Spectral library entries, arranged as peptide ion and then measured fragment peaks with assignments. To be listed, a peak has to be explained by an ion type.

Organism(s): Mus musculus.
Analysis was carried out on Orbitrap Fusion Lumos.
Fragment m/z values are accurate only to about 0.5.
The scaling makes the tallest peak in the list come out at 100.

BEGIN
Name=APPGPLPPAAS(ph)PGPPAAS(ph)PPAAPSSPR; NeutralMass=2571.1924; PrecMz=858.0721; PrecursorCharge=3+
n;mass/charge;Rel. Int.;label
1;141.07;31;a2
2;169.11;42;b2
3;175.04;24;y1
4;266.09;20;b3
5;272.11;21;y2
6;440.31;26;y9(2+)
7;533.32;51;b6
8;543.25;76;y5
9;544.29;22;y5+i
10;614.32;22;y6
11;630.39;20;b7
12;643.04;73;y14-H3PO4(2+) or y13(2+)
13;685.47;19;y7
14;692.11;28;y14(2+)
15;782.44;55;y8
16;783.46;24;y8+i
17;879.51;100;y9
18;880.50;44;y9+i
19;938.48;26;b11-H3PO4
20;948.52;21;y10-H3PO4
21;1019.48;28;y11-H3PO4 or b11-NH3
22;1090.65;19;y12-H3PO4
23;1092.59;35;b13-H3PO4
24;1093.65;19;b13-H3PO4+i
25;1187.68;51;y13-H3PO4
END
ID confidence: confident